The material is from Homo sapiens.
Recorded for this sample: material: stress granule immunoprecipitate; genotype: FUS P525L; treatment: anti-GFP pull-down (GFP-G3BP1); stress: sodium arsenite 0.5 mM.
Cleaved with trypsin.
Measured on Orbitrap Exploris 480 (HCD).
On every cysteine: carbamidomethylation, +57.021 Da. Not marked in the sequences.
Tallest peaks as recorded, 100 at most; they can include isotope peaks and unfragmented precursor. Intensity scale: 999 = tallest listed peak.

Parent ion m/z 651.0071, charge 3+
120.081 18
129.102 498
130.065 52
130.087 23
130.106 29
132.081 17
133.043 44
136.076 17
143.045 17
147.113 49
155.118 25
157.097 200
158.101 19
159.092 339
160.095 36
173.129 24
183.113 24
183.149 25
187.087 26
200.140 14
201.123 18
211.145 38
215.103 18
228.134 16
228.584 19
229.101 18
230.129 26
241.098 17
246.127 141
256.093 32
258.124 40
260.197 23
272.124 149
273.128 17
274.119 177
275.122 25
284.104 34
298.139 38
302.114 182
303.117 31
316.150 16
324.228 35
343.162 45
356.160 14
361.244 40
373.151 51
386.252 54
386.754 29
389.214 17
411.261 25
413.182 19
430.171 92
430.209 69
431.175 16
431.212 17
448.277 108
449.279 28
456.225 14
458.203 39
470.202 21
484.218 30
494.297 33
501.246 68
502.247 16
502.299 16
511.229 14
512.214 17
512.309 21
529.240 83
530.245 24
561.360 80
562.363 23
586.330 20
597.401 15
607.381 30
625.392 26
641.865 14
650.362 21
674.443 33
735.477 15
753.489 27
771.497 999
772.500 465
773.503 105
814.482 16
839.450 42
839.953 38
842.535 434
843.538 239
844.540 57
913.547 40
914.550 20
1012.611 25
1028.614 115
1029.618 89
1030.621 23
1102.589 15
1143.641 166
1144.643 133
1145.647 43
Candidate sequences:
1. CLDEVANHVVQALLNQK (prob. 0.90)
PTMs: only the fixed ones; Theoretical neutral mass: 1949.9993 Da; Precursor mass error: +0.1 ppm; Source protein: Nck-associated protein 5-like (NCKAP5L, Q9HCH0); Species: Homo sapiens; Precursor neutral mass: 1949.999 Da
What each peak is:
129.102  y1-H2O+
274.119  b2+
246.127  a2+
147.113  y1+
133.043  a1+
839.450  y15++
913.547  y8+
839.953  y15++ isotope
130.106  y1-H2O+ isotope
275.122  b2+ isotope
1012.611  y9+
130.087  y1-NH3+
470.202  b8++
914.550  y8+ isotope
389.214  y3+
502.299  y4+
814.482  y7+
511.229  b9-NH3++
Likely interfering peptide: GVDWAPLLSTLK, 2+, precursor 650.37. Ions: b2+ 157.097, y2+ 260.197, b3+ 272.124, y3+ 361.244, y4+ 448.277, b4+ 458.203, b5+ 529.240, y5+ 561.360, y6+ 674.443, y7+ 771.497, y8+ 842.535, y9+ 1028.614, y10+ 1143.641